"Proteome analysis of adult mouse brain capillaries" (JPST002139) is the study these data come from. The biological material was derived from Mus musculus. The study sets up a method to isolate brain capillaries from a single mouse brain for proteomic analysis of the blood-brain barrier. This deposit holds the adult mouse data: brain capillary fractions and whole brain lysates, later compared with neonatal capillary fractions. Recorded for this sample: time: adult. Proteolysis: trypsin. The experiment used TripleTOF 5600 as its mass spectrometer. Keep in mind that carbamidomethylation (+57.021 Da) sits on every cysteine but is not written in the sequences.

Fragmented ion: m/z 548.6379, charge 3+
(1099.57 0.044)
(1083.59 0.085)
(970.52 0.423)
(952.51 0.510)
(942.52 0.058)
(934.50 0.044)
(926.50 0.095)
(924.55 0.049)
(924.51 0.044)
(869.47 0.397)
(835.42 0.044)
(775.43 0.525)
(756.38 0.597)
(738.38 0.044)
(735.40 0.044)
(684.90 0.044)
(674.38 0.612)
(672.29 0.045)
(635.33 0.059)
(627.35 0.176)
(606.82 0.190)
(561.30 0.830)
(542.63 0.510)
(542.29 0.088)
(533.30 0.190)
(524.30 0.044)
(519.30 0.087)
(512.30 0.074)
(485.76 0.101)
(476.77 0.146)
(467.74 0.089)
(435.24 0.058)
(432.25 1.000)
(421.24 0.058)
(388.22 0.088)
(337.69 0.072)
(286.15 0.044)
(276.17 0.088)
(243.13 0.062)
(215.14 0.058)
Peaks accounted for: y2 (276.17) | y4 (432.25) | y5 (561.30) | y6 (674.38) | y6 2+ (337.69) | y7 (775.43) | y7 2+ (388.22) | b2 (286.15) | b5 (627.35) | b6 (756.38) | b7 (869.47) | b7 2+ (435.24) | b8 (970.52) | b8 2+ (485.76) | b9 (1083.59) | b10 2+ (606.82) | b11 2+ (635.33) | b13 2+ (735.40) | b6-H2O (738.38) | b8-H2O (952.51) | b9-H2O 2+ (533.30) | a8 (942.52) | precursor-H2O 3+ (542.63) | int. EL (243.13)
Sequences that fit:
  ERLLDELTLEGVTR, 99%
Mods: none | Mass error: +1.7 ppm | Intensity explained: 87% | Cleavages seen: 10 of 13 | Organism: Mus musculus | Order taken from the database: E1-R2, L3-D5